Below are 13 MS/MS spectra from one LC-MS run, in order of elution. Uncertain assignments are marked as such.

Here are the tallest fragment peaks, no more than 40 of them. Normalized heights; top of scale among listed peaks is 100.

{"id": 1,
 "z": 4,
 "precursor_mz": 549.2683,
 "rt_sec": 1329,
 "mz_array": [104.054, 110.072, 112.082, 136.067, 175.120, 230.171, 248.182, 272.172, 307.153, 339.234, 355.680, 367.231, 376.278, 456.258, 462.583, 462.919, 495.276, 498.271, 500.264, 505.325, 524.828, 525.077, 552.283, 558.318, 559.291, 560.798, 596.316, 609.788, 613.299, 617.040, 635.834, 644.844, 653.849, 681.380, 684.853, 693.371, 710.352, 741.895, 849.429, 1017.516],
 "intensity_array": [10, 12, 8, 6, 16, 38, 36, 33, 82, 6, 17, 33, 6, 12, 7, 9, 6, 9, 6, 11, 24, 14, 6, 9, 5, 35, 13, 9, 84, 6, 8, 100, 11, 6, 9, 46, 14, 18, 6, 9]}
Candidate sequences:
1) [TMT6plex]-HMDPPPAPVQDRS[Phospho]PSPR selected as M+1 (fairly high)
Modifications: a TMT 6/10/11-plex tag on the N-terminus and phosphorylation on S13
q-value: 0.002
Fragment assignments:
104.054: immonium M
110.072: immonium H
175.120: y1+
230.171: tag ion
272.172: y2+
307.153: b3++
339.234: a1+
355.680: b4++
367.231: b1+
456.258: y4+
498.271: b2+
560.798: y10-H3PO4++
596.316: y11-H3PO4++
609.788: y10++
613.299: b3+
644.844: y12-H3PO4++
681.380: y6-H3PO4+
693.371: y13-H3PO4++
710.352: b4+
741.895: y14-H3PO4++

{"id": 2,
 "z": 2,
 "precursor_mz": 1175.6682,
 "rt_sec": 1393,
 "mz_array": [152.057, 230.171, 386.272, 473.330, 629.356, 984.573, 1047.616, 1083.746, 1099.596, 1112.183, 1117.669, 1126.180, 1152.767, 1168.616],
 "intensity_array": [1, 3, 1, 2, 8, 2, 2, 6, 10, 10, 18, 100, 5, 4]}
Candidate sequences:
1) [TMT6plex]-RAGDLLEDS[Phospho]PK[TMT6plex]RPK[TMT6plex] selected as M+1 (fairly high)
Modifications: a TMT 6/10/11-plex tag on the N-terminus, phosphorylation on S9, a TMT 6/10/11-plex tag on K11 and a TMT 6/10/11-plex tag on K14
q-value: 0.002
Fragment assignments:
230.171: tag ion
386.272: b1+
473.330: y2+
629.356: b4+
984.573: b7+
1083.746: y5+
1099.596: b8+
1126.180: precursor-H3PO4++
1152.767: y6-H3PO4+
1168.616: b9-H3PO4+

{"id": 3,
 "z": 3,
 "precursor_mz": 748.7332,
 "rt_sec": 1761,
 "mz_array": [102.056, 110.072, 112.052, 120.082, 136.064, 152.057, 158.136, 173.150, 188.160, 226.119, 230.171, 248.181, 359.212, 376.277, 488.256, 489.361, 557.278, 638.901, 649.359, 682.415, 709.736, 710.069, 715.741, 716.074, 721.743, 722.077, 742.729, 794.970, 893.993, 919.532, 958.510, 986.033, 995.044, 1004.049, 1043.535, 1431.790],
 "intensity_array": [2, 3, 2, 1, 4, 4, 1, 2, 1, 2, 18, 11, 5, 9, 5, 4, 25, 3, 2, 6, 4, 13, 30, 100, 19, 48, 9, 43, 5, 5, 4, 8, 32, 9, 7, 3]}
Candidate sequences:
1) [TMT6plex]-EES[Phospho]PQSK[TMT6plex]AETELK[TMT6plex] selected as M+1 (high)
Modifications: a TMT 6/10/11-plex tag on the N-terminus, phosphorylation on S3, a TMT 6/10/11-plex tag on K7 and a TMT 6/10/11-plex tag on K13
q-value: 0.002
Fragment assignments:
102.056: immonium E
230.171: tag ion
359.212: b1+
376.277: y1+
488.256: b2+
489.361: y2+
557.278: b3-H3PO4+
638.901: y7++
649.359: b8-H3PO4++
682.415: y8++
715.741: precursor-H3PO4+++
716.074: precursor-H3PO4+++ 13C
742.729: precursor-NH3+++
794.970: y10++
919.532: y6+

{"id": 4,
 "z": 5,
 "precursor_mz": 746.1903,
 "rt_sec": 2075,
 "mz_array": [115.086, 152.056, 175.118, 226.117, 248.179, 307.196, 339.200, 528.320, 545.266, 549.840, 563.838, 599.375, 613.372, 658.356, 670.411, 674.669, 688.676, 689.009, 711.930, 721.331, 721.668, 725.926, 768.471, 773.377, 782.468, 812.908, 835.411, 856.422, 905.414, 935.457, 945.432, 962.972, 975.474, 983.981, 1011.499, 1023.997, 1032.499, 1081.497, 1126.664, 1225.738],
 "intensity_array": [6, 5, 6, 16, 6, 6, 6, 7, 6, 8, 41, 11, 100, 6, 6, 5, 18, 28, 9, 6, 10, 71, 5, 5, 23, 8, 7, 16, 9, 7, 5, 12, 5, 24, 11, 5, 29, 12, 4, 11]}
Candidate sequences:
1) [TMT6plex]-K[TMT6plex]WPQGAVPQLPPSAPATSEMTTT[Phospho]PERPRR selected as M+2 (very low)
2) [TMT6plex]-K[TMT6plex]WPQGAVPQLPPSAPATS[Phospho]EMTTTPERPRR selected as M+2 (very low)
3) [TMT6plex]-K[TMT6plex]WPQGAVPQLPPSAPATSEMTT[Phospho]TPERPRR selected as M+2 (very low)
4) [TMT6plex]-K[TMT6plex]WPQGAVPQLPPSAPATSEMT[Phospho]TTPERPRR selected as M+2 (very low)
The peaks do not settle the modification site.
Fragment assignments (best match):
175.118: y1+
226.117: internal PQ
339.200: internal PQL
528.320: b5++
563.838: b6++
613.372: b7++
721.331: y19+++
721.668: y19+++ 13C
725.926: b9++
782.468: b10++
856.422: y15-H3PO4++
905.414: y15++
935.457: y17-H3PO4++
983.981: y18-H3PO4++
1081.497: y19++
1126.664: b6+
1225.738: b7+

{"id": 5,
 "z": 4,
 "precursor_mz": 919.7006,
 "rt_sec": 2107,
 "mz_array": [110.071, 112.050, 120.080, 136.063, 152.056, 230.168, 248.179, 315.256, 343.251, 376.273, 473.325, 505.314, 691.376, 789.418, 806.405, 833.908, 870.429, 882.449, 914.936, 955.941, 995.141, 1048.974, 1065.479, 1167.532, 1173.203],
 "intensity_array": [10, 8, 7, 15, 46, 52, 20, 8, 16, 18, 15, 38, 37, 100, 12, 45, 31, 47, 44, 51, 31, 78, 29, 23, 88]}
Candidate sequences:
1) [TMT6plex]-LFEESDDK[TMT6plex]EDEDADGK[TMT6plex]EVEDADEK[TMT6plex] selected as M+2 (fairly high)
Modifications: a TMT 6/10/11-plex tag on the N-terminus, a TMT 6/10/11-plex tag on K8, a TMT 6/10/11-plex tag on K16 and a TMT 6/10/11-plex tag on K24
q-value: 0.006
Fragment assignments:
120.080: immonium F
230.168: tag ion
315.256: a1+
343.251: b1+
376.273: y1+
505.314: y2+
691.376: y4+
789.418: y10++
806.405: y5+
833.908: b10++
870.429: y17+++
882.449: y12++
914.936: precursor-NH3++++
955.941: b12++
995.141: b20+++
1048.974: b14++
1065.479: b7+

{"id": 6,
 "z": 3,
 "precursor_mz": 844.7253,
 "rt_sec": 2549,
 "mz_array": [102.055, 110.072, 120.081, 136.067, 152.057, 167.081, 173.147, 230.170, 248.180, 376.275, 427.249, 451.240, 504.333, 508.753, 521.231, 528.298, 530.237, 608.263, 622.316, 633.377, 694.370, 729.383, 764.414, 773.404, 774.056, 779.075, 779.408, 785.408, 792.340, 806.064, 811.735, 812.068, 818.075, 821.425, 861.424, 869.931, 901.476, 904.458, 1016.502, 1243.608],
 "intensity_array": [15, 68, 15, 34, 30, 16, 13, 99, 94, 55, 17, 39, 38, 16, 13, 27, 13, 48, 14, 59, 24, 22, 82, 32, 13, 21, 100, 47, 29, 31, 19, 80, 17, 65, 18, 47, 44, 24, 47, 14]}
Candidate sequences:
1) [TMT6plex]-S[Phospho]QTPS[Phospho]PSTLNIDHMEQK[TMT6plex] selected as M+1 (fairly high)
2) [TMT6plex]-SQT[Phospho]PS[Phospho]PSTLNIDHMEQK[TMT6plex] selected as M+1 (very low)
The peaks do not settle the modification site.
Modifications: a TMT 6/10/11-plex tag on the N-terminus, phosphorylation on S1, phosphorylation on S5 and a TMT 6/10/11-plex tag on K17
Fragment assignments (best match):
102.055: immonium E
110.072: immonium H
230.170: tag ion
376.275: y1+
427.249: b2-H3PO4+
451.240: y5++
504.333: y2+
508.753: y6++
528.298: b3-H3PO4+
608.263: b3-H2O+
622.316: y8++
633.377: y3+
729.383: y10++
764.414: y4+
792.340: b5-H3PO4+
811.735: precursor-H3PO4+++
812.068: precursor-H3PO4+++ 13C
821.425: y12++
901.476: y5+
904.458: y14-H3PO4++
1016.502: y6+

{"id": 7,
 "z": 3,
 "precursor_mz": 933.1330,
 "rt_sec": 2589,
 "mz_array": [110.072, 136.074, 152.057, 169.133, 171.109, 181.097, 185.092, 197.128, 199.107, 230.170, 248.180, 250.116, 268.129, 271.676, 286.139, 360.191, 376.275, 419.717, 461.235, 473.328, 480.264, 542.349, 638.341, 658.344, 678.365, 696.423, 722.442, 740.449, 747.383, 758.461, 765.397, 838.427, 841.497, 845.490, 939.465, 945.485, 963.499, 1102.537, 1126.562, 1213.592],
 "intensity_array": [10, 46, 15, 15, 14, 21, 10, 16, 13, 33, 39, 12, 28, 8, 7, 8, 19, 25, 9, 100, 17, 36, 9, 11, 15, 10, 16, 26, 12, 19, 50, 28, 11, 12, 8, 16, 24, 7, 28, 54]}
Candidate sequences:
1) [TMT6plex]-YSPTSPTYSPTSPVYTPTS[Phospho]PK[TMT6plex] selected as M+1 (high)
Modifications: a TMT 6/10/11-plex tag on the N-terminus, phosphorylation on S19 and a TMT 6/10/11-plex tag on K21
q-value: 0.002
Fragment assignments:
136.074: immonium Y
169.133: internal PV-CO
181.097: internal PT-H2O
185.092: internal SP
197.128: internal PV
199.107: internal PT
230.170: tag ion
268.129: internal SPT-H2O
271.676: y3-H3PO4++
286.139: internal SPT
360.191: internal PVY
376.275: y1+
419.717: y5++
461.235: y6-H2O++
473.328: y2+
480.264: b2+
542.349: y3-H3PO4+
678.365: b4+
740.449: y5-H3PO4+
747.383: b5-H2O+
765.397: b5+
838.427: y5+
841.497: y6-H3PO4+
939.465: y6+
945.485: b7-H2O+
963.499: b7+
1102.537: y7+
1126.562: b8+
1213.592: b9+

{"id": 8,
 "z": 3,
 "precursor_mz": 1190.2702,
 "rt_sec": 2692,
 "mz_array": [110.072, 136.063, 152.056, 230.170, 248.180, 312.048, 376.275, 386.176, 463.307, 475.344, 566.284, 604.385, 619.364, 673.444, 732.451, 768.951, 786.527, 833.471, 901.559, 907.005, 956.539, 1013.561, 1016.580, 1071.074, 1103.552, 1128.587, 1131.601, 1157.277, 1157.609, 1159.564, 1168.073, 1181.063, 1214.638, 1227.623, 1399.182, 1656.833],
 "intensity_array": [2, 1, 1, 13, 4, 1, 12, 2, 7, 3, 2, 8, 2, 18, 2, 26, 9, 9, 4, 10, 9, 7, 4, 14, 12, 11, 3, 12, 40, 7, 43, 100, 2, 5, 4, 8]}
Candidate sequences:
1) [TMT6plex]-SK[TMT6plex]K[TMT6plex]GGEFDEFVNDDT[Phospho]DDDLPISK[TMT6plex] selected as M+1 (high)
Modifications: a TMT 6/10/11-plex tag on the N-terminus, a TMT 6/10/11-plex tag on K2, a TMT 6/10/11-plex tag on K3, phosphorylation on T15 and a TMT 6/10/11-plex tag on K23
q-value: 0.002
Fragment assignments:
230.170: tag ion
376.275: y1+
463.307: y2+
673.444: y4+
768.951: b8++
786.527: y5+
833.471: b9++
901.559: y6+
907.005: b10++
956.539: b11++
1013.561: b12++
1016.580: y7+
1071.074: b13++
1128.587: b14++
1131.601: y8+
1157.277: precursor-H3PO4+++
1157.609: precursor-H3PO4+++ 13C
1214.638: y9-H3PO4+
1227.623: b16-H3PO4++
1399.182: b19-H3PO4++

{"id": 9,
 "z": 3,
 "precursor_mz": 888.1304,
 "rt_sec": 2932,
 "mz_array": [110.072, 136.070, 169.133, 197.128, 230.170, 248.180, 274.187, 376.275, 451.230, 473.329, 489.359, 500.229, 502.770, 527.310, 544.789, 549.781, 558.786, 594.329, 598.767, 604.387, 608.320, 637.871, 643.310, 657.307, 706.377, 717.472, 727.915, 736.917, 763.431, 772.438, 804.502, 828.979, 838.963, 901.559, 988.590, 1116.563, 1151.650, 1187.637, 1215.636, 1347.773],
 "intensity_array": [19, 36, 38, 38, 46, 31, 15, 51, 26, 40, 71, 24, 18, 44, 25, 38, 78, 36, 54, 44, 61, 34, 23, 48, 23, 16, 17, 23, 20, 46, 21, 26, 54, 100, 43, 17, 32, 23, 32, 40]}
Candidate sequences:
1) [TMT6plex]-RSLS[Phospho]MDSQVPVYSPSIDLK[TMT6plex] selected as M+2 (low)
2) [TMT6plex]-RS[Phospho]LSMDSQVPVYSPSIDLK[TMT6plex] selected as M+2 (very low)
3) [TMT6plex]-RSLSMDS[Phospho]QVPVYSPSIDLK[TMT6plex] selected as M+2 (very low)
The peaks do not settle the modification site.
Fragment assignments (best match):
169.133: internal VP-CO
197.128: internal VP
230.170: tag ion
376.275: y1+
489.359: y2+
500.229: b6++
558.786: b8-H3PO4++
598.767: b8-H2O++
604.387: y3+
608.320: b9-H3PO4++
657.307: b9++
706.377: b11-H3PO4++
717.472: y4+
804.502: y5+
901.559: y6+
988.590: y7+
1116.563: b8-H3PO4+
1151.650: y8+
1215.636: b9-H3PO4+
1347.773: y10+

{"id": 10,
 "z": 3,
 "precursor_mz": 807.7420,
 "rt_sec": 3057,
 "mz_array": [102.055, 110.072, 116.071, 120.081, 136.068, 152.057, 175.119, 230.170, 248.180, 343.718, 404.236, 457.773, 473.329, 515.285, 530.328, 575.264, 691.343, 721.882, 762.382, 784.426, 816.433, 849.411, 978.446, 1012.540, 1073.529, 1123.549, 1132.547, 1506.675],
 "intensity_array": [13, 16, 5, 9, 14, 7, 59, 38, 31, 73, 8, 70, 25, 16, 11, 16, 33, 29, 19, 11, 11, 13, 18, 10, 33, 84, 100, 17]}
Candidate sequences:
1) [TMT6plex]-SSTGEASENGLEDIDRILER selected as M+1 (high)
Modifications: a TMT 6/10/11-plex tag on the N-terminus
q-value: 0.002
Fragment assignments:
102.055: immonium E
175.119: y1+
230.170: tag ion
343.718: y5++
404.236: b2+
457.773: y7++
515.285: y8++
530.328: y4+
691.343: b5+
721.882: y12++
762.382: b6+
784.426: y6-NH3+
849.411: b7+
978.446: b8+
1012.540: y8-NH3+
1123.549: b19++
1506.675: b13+

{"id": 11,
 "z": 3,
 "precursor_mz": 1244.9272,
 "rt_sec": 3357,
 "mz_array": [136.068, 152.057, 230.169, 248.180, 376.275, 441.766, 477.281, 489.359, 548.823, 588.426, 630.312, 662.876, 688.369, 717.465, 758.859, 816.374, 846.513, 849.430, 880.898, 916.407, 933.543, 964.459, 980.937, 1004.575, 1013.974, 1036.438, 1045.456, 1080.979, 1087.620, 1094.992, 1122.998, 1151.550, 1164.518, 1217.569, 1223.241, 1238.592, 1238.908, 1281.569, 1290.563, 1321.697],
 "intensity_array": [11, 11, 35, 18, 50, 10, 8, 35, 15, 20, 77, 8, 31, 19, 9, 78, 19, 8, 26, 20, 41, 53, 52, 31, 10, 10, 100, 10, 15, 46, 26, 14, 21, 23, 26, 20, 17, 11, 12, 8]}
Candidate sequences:
1) [TMT6plex]-ELTDRNWDQEDEAEEVGTFSM[Oxidation]ASEEVLK[TMT6plex] selected as M+1 (high)
Modifications: a TMT 6/10/11-plex tag on the N-terminus, oxidation on M21 and a TMT 6/10/11-plex tag on K28
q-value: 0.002
Fragment assignments:
230.169: tag ion
376.275: y1+
489.359: y2+
588.426: y3+
630.312: b8++
688.369: b4+
717.465: y4+
758.859: b10++
816.374: b11++
846.513: y5+
880.898: b12++
916.407: b13++
933.543: y6+
980.937: b14++
1004.575: y7+
1045.456: b15++
1087.620: y8-CH4SO+
1094.992: b16++
1238.592: precursor-H2O+++
1238.908: precursor-NH3+++

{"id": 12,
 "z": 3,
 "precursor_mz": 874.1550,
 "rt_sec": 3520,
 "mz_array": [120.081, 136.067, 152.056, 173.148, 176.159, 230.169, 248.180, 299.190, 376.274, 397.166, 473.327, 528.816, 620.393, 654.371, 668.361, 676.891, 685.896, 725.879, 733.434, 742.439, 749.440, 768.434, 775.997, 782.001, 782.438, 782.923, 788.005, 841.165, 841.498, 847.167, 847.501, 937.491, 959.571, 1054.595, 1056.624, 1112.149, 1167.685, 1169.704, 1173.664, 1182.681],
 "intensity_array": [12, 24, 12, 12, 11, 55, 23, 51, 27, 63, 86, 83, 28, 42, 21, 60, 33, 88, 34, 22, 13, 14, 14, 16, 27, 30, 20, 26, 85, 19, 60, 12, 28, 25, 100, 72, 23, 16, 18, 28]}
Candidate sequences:
1) [TMT6plex]-S[Phospho]PILEEK[TMT6plex]DIPPLEFPK[TMT6plex] selected as M+1 (high)
Modifications: a TMT 6/10/11-plex tag on the N-terminus, phosphorylation on S1, a TMT 6/10/11-plex tag on K7 and a TMT 6/10/11-plex tag on K16
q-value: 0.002
Fragment assignments:
120.081: immonium F
230.169: tag ion
376.274: y1+
397.166: b1+
473.327: y2+
528.816: y7++
620.393: y3+
668.361: b7++
676.891: b8-H3PO4++
725.879: b8++
733.434: b9-H3PO4++
749.440: y4+
841.165: precursor-H3PO4+++
841.498: precursor-H3PO4+++ 13C
959.571: y6+
1056.624: y7+
1112.149: y15++
1169.704: y8+

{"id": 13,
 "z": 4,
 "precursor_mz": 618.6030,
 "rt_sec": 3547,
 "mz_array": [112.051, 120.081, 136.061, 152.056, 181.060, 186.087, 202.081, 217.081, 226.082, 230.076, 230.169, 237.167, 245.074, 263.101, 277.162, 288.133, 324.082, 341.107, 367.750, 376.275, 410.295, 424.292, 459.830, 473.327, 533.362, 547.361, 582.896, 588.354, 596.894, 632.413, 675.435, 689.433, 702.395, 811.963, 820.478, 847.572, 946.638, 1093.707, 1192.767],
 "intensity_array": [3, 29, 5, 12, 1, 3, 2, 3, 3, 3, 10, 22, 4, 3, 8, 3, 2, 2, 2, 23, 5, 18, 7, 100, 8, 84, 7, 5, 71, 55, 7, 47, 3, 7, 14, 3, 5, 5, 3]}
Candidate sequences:
1) [TMT6plex]-K[TMT6plex]FLVFVANFDENDPK[TMT6plex] selected as M+1 (high)
Modifications: a TMT 6/10/11-plex tag on the N-terminus, a TMT 6/10/11-plex tag on K1 and a TMT 6/10/11-plex tag on K15
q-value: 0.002
Fragment assignments:
120.081: immonium F
186.087: internal AN
202.081: internal ND-CO
217.081: internal DE-CO
230.076: internal ND
230.169: tag ion
237.167: y2++
245.074: internal DE
263.101: internal FD
367.750: b2++
376.275: y1+
424.292: b3++
473.327: y2+
547.361: b5++
588.354: y3+
596.894: b6++
632.413: b7++
689.433: b8++
702.395: y4+
811.963: b10-NH3++
820.478: b10++
847.572: b3+
946.638: b4+
1093.707: b5+

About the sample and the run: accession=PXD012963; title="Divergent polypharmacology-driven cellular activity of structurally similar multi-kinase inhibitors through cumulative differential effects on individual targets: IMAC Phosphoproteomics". Source organism: Homo sapiens. The study compares two structurally related multi-kinase inhibitors, foretinib and cabozantinib, in lung cancer cells to explain their different anticancer activity. This dataset holds IMAC phosphoproteomics of H1155 cells treated with either drug or DMSO in duplicate, with all six samples combined in one TMT 6-plex pool and split into fractions. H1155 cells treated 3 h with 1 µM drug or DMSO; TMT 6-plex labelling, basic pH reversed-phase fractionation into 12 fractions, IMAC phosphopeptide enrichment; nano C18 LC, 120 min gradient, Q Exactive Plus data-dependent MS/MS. The sample was digested using trypsin.